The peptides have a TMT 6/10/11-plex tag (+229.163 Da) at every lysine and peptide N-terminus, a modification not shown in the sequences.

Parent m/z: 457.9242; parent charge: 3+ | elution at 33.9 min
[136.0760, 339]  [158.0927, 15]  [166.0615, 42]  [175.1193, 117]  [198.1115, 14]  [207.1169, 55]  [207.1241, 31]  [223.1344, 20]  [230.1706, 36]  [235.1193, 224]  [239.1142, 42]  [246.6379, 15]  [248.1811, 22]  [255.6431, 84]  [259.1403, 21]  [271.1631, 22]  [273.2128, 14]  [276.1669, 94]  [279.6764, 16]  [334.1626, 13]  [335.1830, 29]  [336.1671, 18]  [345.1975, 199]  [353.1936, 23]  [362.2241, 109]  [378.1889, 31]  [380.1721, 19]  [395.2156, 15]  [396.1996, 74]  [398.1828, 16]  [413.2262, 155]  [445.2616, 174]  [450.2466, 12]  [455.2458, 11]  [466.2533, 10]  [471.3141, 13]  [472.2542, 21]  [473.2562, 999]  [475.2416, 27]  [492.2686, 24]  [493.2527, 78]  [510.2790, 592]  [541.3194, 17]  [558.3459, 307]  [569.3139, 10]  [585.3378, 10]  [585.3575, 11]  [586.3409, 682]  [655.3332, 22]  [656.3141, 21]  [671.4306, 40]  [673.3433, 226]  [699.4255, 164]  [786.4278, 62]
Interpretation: DQIIYPHTR (99%)
Modified residues: only the fixed ones
Elemental formula: C59[13C]4H99N16[15N]O17
Monoisotopic mass: 1370.7509 Da
Precursor error: -0.1 ppm
Backbone bonds with an ion: 8 of 8
Neutral mass: 1370.751 Da
Order taken from the database: none
Annotation:
[136.0760, 339](imm(Y))  [158.0927, 15](y1-17)  [166.0615, 42](?)  [175.1193, 117](y1)  [198.1115, 14](y3-18(2+))  [207.1169, 55](y3(2+))  [207.1241, 31](internal PH-28)  [223.1344, 20](?)  [230.1706, 36](cleaved tag)  [235.1193, 224](internal PH)  [239.1142, 42](internal HT)  [246.6379, 15](y4-18(2+))  [248.1811, 22](?)  [255.6431, 84](y4(2+))  [259.1403, 21](y2-17)  [271.1631, 22](?)  [273.2128, 14](?)  [276.1669, 94](y2)  [279.6764, 16](?)  [334.1626, 13](?)  [335.1830, 29](?)  [336.1671, 18](internal PHT)  [345.1975, 199](b1)  [353.1936, 23](?)  [362.2241, 109](?)  [378.1889, 31](?)  [380.1721, 19](?)  [395.2156, 15](y3-18)  [396.1996, 74](y3-17)  [398.1828, 16](internal YPH)  [413.2262, 155](y3)  [445.2616, 174](a2)  [450.2466, 12](?)  [455.2458, 11](b2-18)  [466.2533, 10](?)  [471.3141, 13](?)  [472.2542, 21](?)  [473.2562, 999](b2)  [475.2416, 27](?)  [492.2686, 24](y4-18)  [493.2527, 78](y4-17)  [510.2790, 592](y4)  [541.3194, 17](?)  [558.3459, 307](a3)  [569.3139, 10](b3-17)  [585.3378, 10](?)  [585.3575, 11](?)  [586.3409, 682](b3)  [655.3332, 22](y5-18)  [656.3141, 21](y5-17)  [671.4306, 40](a4)  [673.3433, 226](y5)  [699.4255, 164](b4)  [786.4278, 62](y6)

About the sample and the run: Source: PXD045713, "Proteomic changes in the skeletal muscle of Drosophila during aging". Organism of origin: Drosophila melanogaster. Conditions of this sample: run type: fraction series; strain: w1118; material: thorax (skeletal muscle), male; mixed conditions: age 1 week and 8 weeks; fraction: 14. The enzyme used for digestion was trypsin. Data were collected with HCD fragmentation on Orbitrap Fusion.